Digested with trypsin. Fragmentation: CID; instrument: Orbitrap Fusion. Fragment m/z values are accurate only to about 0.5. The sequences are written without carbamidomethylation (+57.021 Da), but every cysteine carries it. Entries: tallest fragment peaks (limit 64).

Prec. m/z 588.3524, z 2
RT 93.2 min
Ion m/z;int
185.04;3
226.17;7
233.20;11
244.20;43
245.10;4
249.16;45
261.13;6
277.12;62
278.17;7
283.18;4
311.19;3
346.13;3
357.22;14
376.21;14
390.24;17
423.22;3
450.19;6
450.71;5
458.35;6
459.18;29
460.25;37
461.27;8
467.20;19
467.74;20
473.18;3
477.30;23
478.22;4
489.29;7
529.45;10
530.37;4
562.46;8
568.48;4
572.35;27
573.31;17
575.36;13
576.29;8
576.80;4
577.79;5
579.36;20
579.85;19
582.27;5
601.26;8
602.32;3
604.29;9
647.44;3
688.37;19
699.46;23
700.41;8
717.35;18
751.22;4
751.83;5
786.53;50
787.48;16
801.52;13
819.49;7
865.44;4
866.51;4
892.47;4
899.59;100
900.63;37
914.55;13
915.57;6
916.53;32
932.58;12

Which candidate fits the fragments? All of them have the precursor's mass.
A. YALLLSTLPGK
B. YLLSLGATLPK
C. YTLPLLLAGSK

YLLSLGATLPK, option B. The matched b and y ions number 2 for A, 14 for B and 0 for C.

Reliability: 99%
Fragment ions: 226.17 [y2-H2O], 244.20 [y2], 249.16 [a2], 277.12 [b2], 357.22 [y3], 390.24 [b3], 458.35 [y4], 459.18 [b4-H2O], 477.30 [b4], 478.22 [b4 isotope], 529.45 [y5], 530.37 [y5 isotope], 572.35 [b5-H2O], 579.36 [precursor-H2O++], 647.44 [b6], 699.46 [y7], 786.53 [y8], 787.48 [y8 isotope], 801.52 [b8-H2O], 819.49 [b8], 899.59 [y9], 900.63 [y9 isotope], 914.55 [b9-H2O], 915.57 [b9-H2O isotope], 932.58 [b9]